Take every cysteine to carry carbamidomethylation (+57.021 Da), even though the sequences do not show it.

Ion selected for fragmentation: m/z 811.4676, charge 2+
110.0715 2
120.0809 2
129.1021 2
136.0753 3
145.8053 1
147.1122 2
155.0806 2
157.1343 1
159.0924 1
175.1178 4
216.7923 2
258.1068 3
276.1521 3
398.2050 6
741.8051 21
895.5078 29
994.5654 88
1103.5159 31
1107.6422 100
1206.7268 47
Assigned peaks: 175.1178 (y1 +R); 895.5078 (y7); 994.5654 (y8 +V); 1107.6422 (y9 +L); 1206.7268 (y10 +V); 398.2050 (b4-18); 120.0809 (immonium F); 136.0753 (immonium Y)
Rank 1: KSAEVLVYPIFTVR (prob. 0.90)
Modified residues: none; Precursor mass error: -2.0 ppm; Explained intensity: 80%; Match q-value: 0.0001; Protein's organism: Chlamydomonas reinhardtii; Measured neutral mass: 1620.921 Da; Order taken from the database: K1-E4, Y8-V13

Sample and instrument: Taxon: Chlamydomonas reinhardtii. The sample: material: cells, membrane-enriched pellet; treatment: control (UV-B blocked); time: 16 h; medium: High Salt Medium. The peptides result from digestion with trypsin. The spectra were recorded on Q Exactive HF.